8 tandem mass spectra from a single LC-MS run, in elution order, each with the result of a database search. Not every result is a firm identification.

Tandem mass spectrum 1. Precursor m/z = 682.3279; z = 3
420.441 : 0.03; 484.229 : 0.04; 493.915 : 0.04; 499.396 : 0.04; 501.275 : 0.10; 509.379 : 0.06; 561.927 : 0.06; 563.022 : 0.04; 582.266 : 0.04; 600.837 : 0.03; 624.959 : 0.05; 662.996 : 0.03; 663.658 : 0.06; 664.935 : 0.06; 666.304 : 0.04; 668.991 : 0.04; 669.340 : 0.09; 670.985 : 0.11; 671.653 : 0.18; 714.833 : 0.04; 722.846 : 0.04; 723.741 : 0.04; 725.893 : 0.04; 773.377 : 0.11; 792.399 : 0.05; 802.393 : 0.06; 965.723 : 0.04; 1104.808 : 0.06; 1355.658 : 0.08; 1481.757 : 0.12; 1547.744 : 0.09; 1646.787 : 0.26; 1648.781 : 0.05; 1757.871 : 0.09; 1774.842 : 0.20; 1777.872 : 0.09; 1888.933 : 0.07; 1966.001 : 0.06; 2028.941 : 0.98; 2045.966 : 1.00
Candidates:
- RNQTTEM(+15.99)RPERQ(+0.98)PQTR (prob. 0.55)
Marked peaks:
420.441 : 0.03 ?; 484.229 : 0.04 ?; 493.915 : 0.04 ?; 499.396 : 0.04 ?; 501.275 : 0.10 y4; 509.379 : 0.06 ?; 561.927 : 0.06 ?; 563.022 : 0.04 ?; 582.266 : 0.04 ?; 600.837 : 0.03 ?; 624.959 : 0.05 ?; 662.996 : 0.03 ?; 663.658 : 0.06 ?; 664.935 : 0.06 ?; 666.304 : 0.04 ?; 668.991 : 0.04 ?; 669.340 : 0.09 ?; 670.985 : 0.11 ?; 671.653 : 0.18 ?; 714.833 : 0.04 ?; 722.846 : 0.04 y11^2+; 723.741 : 0.04 ?; 725.893 : 0.04 ?; 773.377 : 0.11 y12^2+; 792.399 : 0.05 ?; 802.393 : 0.06 ?; 965.723 : 0.04 ?; 1104.808 : 0.06 ?; 1355.658 : 0.08 ?; 1481.757 : 0.12 ?; 1547.744 : 0.09 ?; 1646.787 : 0.26 y13; 1648.781 : 0.05 ?; 1757.871 : 0.09 ?; 1774.842 : 0.20 y14; 1777.872 : 0.09 ?; 1888.933 : 0.07 ?; 1966.001 : 0.06 ?; 2028.941 : 0.98 ?; 2045.966 : 1.00 ?

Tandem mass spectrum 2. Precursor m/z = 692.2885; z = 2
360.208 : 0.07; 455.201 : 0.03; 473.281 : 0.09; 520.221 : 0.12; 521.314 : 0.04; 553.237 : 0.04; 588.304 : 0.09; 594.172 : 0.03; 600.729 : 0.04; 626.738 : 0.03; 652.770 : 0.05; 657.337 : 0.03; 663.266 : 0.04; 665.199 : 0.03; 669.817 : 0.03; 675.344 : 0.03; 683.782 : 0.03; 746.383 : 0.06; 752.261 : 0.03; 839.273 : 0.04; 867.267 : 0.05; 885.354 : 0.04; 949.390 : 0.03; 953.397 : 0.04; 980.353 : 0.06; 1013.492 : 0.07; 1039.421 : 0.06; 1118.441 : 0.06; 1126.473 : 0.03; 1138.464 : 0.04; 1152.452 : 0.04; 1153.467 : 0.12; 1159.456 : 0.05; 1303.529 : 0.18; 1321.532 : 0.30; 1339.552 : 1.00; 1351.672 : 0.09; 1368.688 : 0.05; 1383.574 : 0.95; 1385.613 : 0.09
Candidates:
- TENPGDASDLQGR with an aluminium ion in place of three protons (+23.958 Da) (unlocalised) (prob. 0.90)
Marked peaks:
360.208 : 0.07 ?; 455.201 : 0.03 ?; 473.281 : 0.09 y4; 520.221 : 0.12 y10^2+; 521.314 : 0.04 ?; 553.237 : 0.04 ?; 588.304 : 0.09 y5; 594.172 : 0.03 ?; 600.729 : 0.04 ?; 626.738 : 0.03 ?; 652.770 : 0.05 ?; 657.337 : 0.03 y6-H2O; 663.266 : 0.04 ?; 665.199 : 0.03 ?; 669.817 : 0.03 ?; 675.344 : 0.03 y6; 683.782 : 0.03 p-NH3^2+; 746.383 : 0.06 y7; 752.261 : 0.03 ?; 839.273 : 0.04 ?; 867.267 : 0.05 ?; 885.354 : 0.04 y8; 949.390 : 0.03 ?; 953.397 : 0.04 ?; 980.353 : 0.06 ?; 1013.492 : 0.07 ?; 1039.421 : 0.06 y10; 1118.441 : 0.06 ?; 1126.473 : 0.03 ?; 1138.464 : 0.04 ?; 1152.452 : 0.04 b11; 1153.467 : 0.12 y11; 1159.456 : 0.05 ?; 1303.529 : 0.18 ?; 1321.532 : 0.30 ?; 1339.552 : 1.00 ?; 1351.672 : 0.09 ?; 1368.688 : 0.05 ?; 1383.574 : 0.95 p; 1385.613 : 0.09 ?

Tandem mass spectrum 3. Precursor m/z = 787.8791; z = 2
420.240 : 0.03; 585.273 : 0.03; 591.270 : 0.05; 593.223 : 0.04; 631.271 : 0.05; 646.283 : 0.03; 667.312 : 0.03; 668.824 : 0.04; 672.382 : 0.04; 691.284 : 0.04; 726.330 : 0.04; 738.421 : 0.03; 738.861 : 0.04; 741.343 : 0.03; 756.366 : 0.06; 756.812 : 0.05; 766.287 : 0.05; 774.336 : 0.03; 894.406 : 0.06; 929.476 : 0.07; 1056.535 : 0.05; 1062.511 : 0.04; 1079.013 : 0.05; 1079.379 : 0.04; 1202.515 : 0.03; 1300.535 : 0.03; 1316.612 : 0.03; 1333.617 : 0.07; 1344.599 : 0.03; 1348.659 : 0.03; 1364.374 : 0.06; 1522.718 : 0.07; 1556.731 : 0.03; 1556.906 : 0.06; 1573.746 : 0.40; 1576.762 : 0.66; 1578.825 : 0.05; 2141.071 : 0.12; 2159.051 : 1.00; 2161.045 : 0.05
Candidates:
- LQM(+15.99)EQQQ(+0.98)QLQQR (prob. 0.30)
Marked peaks:
420.240 : 0.03 ?; 585.273 : 0.03 y9-NH3^2+; 591.270 : 0.05 ?; 593.223 : 0.04 ?; 631.271 : 0.05 ?; 646.283 : 0.03 b5; 667.312 : 0.03 y10^2+; 668.824 : 0.04 ?; 672.382 : 0.04 y5; 691.284 : 0.04 ?; 726.330 : 0.04 ?; 738.421 : 0.03 ?; 738.861 : 0.04 ?; 741.343 : 0.03 ?; 756.366 : 0.06 ?; 756.812 : 0.05 ?; 766.287 : 0.05 ?; 774.336 : 0.03 b6; 894.406 : 0.06 ?; 929.476 : 0.07 y7; 1056.535 : 0.05 ?; 1062.511 : 0.04 ?; 1079.013 : 0.05 ?; 1079.379 : 0.04 ?; 1202.515 : 0.03 ?; 1300.535 : 0.03 ?; 1316.612 : 0.03 ?; 1333.617 : 0.07 y10; 1344.599 : 0.03 ?; 1348.659 : 0.03 ?; 1364.374 : 0.06 ?; 1522.718 : 0.07 ?; 1556.731 : 0.03 ?; 1556.906 : 0.06 ?; 1573.746 : 0.40 ?; 1576.762 : 0.66 ?; 1578.825 : 0.05 ?; 2141.071 : 0.12 ?; 2159.051 : 1.00 ?; 2161.045 : 0.05 ?

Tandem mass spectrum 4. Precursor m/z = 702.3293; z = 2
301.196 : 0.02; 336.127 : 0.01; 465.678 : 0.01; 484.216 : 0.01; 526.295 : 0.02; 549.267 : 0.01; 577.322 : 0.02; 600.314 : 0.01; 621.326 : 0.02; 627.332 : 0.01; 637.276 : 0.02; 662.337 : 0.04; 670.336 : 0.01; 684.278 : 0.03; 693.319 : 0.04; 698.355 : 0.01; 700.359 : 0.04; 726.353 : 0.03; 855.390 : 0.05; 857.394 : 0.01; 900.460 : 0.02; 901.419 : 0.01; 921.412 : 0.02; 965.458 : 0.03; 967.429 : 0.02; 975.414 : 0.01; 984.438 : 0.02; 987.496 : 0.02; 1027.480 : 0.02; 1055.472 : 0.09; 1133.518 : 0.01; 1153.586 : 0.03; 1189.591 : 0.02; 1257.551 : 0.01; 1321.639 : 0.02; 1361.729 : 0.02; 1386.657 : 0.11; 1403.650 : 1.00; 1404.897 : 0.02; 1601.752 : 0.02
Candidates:
- NRPDSGVEEAW(+15.99)K (prob. 0.65)
Marked peaks:
301.196 : 0.02 ?; 336.127 : 0.01 ?; 465.678 : 0.01 ?; 484.216 : 0.01 ?; 526.295 : 0.02 ?; 549.267 : 0.01 y4; 577.322 : 0.02 ?; 600.314 : 0.01 ?; 621.326 : 0.02 ?; 627.332 : 0.01 ?; 637.276 : 0.02 ?; 662.337 : 0.04 ?; 670.336 : 0.01 ?; 684.278 : 0.03 ?; 693.319 : 0.04 p-H2O^2+; 698.355 : 0.01 a7; 700.359 : 0.04 ?; 726.353 : 0.03 b7; 855.390 : 0.05 b8; 857.394 : 0.01 ?; 900.460 : 0.02 ?; 901.419 : 0.01 ?; 921.412 : 0.02 ?; 965.458 : 0.03 ?; 967.429 : 0.02 ?; 975.414 : 0.01 ?; 984.438 : 0.02 b9; 987.496 : 0.02 ?; 1027.480 : 0.02 a10; 1055.472 : 0.09 b10; 1133.518 : 0.01 y10; 1153.586 : 0.03 ?; 1189.591 : 0.02 ?; 1257.551 : 0.01 b11; 1321.639 : 0.02 ?; 1361.729 : 0.02 ?; 1386.657 : 0.11 ?; 1403.650 : 1.00 p; 1404.897 : 0.02 ?; 1601.752 : 0.02 ?

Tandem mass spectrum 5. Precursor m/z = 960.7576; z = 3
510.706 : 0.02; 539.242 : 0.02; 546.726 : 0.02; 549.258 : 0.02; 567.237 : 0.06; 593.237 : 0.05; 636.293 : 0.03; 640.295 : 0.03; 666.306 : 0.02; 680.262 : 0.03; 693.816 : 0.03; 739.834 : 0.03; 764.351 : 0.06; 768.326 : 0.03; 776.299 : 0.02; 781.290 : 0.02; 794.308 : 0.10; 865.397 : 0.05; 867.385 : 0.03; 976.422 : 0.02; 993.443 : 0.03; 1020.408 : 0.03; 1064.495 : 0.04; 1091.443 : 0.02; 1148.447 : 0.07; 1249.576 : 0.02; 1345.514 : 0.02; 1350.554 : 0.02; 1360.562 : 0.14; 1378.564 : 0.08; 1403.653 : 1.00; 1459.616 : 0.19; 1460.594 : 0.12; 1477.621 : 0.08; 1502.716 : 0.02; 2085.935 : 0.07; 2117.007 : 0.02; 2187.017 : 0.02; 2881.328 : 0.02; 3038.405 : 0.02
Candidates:
- W(+31.99)M(+15.99)QVSNPEAGETVPGGQAQTGASTESGR (prob. 0.85)
Marked peaks:
510.706 : 0.02 ?; 539.242 : 0.02 ?; 546.726 : 0.02 ?; 549.258 : 0.02 y5; 567.237 : 0.06 ?; 593.237 : 0.05 b4; 636.293 : 0.03 y6; 640.295 : 0.03 ?; 666.306 : 0.02 ?; 680.262 : 0.03 b5; 693.816 : 0.03 y15-NH3^2+; 739.834 : 0.03 ?; 764.351 : 0.06 y8; 768.326 : 0.03 ?; 776.299 : 0.02 b6-H2O; 781.290 : 0.02 ?; 794.308 : 0.10 b6; 865.397 : 0.05 y9; 867.385 : 0.03 ?; 976.422 : 0.02 y10-NH3; 993.443 : 0.03 ?; 1020.408 : 0.03 b8; 1064.495 : 0.04 y11; 1091.443 : 0.02 b9; 1148.447 : 0.07 ?; 1249.576 : 0.02 y13; 1345.514 : 0.02 ?; 1350.554 : 0.02 a12; 1360.562 : 0.14 ?; 1378.564 : 0.08 b12; 1403.653 : 1.00 y15; 1459.616 : 0.19 b13-H2O; 1460.594 : 0.12 b13-NH3; 1477.621 : 0.08 b13; 1502.716 : 0.02 y16; 2085.935 : 0.07 ?; 2117.007 : 0.02 ?; 2187.017 : 0.02 ?; 2881.328 : 0.02 ?; 3038.405 : 0.02 ?

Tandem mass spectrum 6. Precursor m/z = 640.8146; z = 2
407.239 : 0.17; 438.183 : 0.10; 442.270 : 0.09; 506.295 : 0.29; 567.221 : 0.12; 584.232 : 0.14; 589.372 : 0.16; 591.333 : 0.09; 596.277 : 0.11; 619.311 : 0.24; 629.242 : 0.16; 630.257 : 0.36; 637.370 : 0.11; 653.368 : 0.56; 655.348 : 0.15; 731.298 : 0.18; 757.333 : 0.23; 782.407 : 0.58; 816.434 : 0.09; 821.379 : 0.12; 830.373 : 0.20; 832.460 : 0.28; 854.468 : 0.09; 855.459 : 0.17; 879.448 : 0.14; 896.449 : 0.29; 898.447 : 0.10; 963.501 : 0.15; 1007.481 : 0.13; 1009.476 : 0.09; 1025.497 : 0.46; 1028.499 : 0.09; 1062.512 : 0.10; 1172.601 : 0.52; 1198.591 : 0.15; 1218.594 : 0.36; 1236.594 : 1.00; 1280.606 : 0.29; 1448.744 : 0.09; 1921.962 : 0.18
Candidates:
- T(-18.01)TAENEFVM(+15.99)LK (prob. 0.45)
- TT(-18.01)AENEFVM(+15.99)LK (prob. 0.45)
Marked peaks (best match):
407.239 : 0.17 y3; 438.183 : 0.10 ?; 442.270 : 0.09 ?; 506.295 : 0.29 y4; 567.221 : 0.12 ?; 584.232 : 0.14 ?; 589.372 : 0.16 y5-CH4SO; 591.333 : 0.09 ?; 596.277 : 0.11 ?; 619.311 : 0.24 ?; 629.242 : 0.16 ?; 630.257 : 0.36 ?; 637.370 : 0.11 ?; 653.368 : 0.56 y5; 655.348 : 0.15 ?; 731.298 : 0.18 ?; 757.333 : 0.23 ?; 782.407 : 0.58 y6; 816.434 : 0.09 ?; 821.379 : 0.12 ?; 830.373 : 0.20 ?; 832.460 : 0.28 ?; 854.468 : 0.09 ?; 855.459 : 0.17 ?; 879.448 : 0.14 ?; 896.449 : 0.29 y7; 898.447 : 0.10 ?; 963.501 : 0.15 ?; 1007.481 : 0.13 y8-H2O; 1009.476 : 0.09 ?; 1025.497 : 0.46 y8; 1028.499 : 0.09 ?; 1062.512 : 0.10 ?; 1172.601 : 0.52 ?; 1198.591 : 0.15 ?; 1218.594 : 0.36 ?; 1236.594 : 1.00 ?; 1280.606 : 0.29 p; 1448.744 : 0.09 ?; 1921.962 : 0.18 ?

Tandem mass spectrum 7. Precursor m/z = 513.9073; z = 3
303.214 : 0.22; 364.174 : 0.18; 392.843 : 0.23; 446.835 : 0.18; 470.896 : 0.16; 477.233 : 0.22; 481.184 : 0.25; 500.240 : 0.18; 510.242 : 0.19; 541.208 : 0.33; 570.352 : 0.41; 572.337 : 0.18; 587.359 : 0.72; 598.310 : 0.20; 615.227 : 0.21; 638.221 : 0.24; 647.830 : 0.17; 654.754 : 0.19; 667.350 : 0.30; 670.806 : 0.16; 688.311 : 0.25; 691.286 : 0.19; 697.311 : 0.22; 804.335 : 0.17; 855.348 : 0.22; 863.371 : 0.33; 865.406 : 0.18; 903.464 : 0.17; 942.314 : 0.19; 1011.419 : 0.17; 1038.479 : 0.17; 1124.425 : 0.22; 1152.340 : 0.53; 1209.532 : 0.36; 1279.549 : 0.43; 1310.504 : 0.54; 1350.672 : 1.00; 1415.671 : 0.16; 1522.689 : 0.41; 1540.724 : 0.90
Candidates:
- FLQDYFDGNLKR + an aluminium ion in place of three protons (+23.958 Da) (site open) (prob. 0.30)
Marked peaks:
303.214 : 0.22 y2; 364.174 : 0.18 ?; 392.843 : 0.23 ?; 446.835 : 0.18 ?; 470.896 : 0.16 ?; 477.233 : 0.22 ?; 481.184 : 0.25 ?; 500.240 : 0.18 ?; 510.242 : 0.19 ?; 541.208 : 0.33 ?; 570.352 : 0.41 ?; 572.337 : 0.18 ?; 587.359 : 0.72 y5; 598.310 : 0.20 ?; 615.227 : 0.21 ?; 638.221 : 0.24 ?; 647.830 : 0.17 ?; 654.754 : 0.19 ?; 667.350 : 0.30 ?; 670.806 : 0.16 ?; 688.311 : 0.25 y11-NH3^2+; 691.286 : 0.19 ?; 697.311 : 0.22 ?; 804.335 : 0.17 ?; 855.348 : 0.22 ?; 863.371 : 0.33 ?; 865.406 : 0.18 ?; 903.464 : 0.17 ?; 942.314 : 0.19 ?; 1011.419 : 0.17 ?; 1038.479 : 0.17 ?; 1124.425 : 0.22 b9; 1152.340 : 0.53 ?; 1209.532 : 0.36 ?; 1279.549 : 0.43 y10; 1310.504 : 0.54 ?; 1350.672 : 1.00 ?; 1415.671 : 0.16 ?; 1522.689 : 0.41 ?; 1540.724 : 0.90 ?

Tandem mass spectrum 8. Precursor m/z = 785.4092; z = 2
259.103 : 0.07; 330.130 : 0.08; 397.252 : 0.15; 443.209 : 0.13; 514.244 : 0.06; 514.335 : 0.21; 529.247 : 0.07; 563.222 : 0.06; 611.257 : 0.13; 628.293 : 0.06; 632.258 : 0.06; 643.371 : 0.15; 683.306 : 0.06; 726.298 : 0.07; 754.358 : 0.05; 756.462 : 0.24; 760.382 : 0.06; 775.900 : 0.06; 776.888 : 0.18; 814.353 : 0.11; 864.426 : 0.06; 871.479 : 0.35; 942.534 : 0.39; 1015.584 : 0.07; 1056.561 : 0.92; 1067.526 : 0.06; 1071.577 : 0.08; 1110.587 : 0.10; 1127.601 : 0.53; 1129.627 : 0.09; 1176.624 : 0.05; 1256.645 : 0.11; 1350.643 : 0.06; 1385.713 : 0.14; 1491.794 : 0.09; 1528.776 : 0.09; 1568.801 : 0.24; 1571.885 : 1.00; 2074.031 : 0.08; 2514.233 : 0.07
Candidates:
- ALEEANT(-18.01)DLENKIK (prob. 0.15)
- ALEEANTD(-18.01)LENKIK (prob. 0.10)
- ALEEANTDLE(-18.01)NKIK (prob. 0.10)
Marked peaks (best match):
259.103 : 0.07 ?; 330.130 : 0.08 int. EEA; 397.252 : 0.15 ?; 443.209 : 0.13 b4; 514.244 : 0.06 b5; 514.335 : 0.21 ?; 529.247 : 0.07 ?; 563.222 : 0.06 ?; 611.257 : 0.13 b6-NH3; 628.293 : 0.06 b6; 632.258 : 0.06 ?; 643.371 : 0.15 ?; 683.306 : 0.06 ?; 726.298 : 0.07 ?; 754.358 : 0.05 ?; 756.462 : 0.24 ?; 760.382 : 0.06 ?; 775.900 : 0.06 ?; 776.888 : 0.18 p-NH3^2+; 814.353 : 0.11 ?; 864.426 : 0.06 ?; 871.479 : 0.35 ?; 942.534 : 0.39 y8; 1015.584 : 0.07 ?; 1056.561 : 0.92 y9; 1067.526 : 0.06 ?; 1071.577 : 0.08 ?; 1110.587 : 0.10 y10-NH3; 1127.601 : 0.53 y10; 1129.627 : 0.09 ?; 1176.624 : 0.05 ?; 1256.645 : 0.11 y11; 1350.643 : 0.06 ?; 1385.713 : 0.14 y12; 1491.794 : 0.09 ?; 1528.776 : 0.09 ?; 1568.801 : 0.24 ?; 1571.885 : 1.00 ?; 2074.031 : 0.08 ?; 2514.233 : 0.07 ?

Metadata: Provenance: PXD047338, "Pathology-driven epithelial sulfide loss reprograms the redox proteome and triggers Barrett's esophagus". The material is from Homo sapiens. Conditions of this sample: material: esophageal biopsy. Protease for the digest: trypsin. The instrument used was timsTOF Pro 2.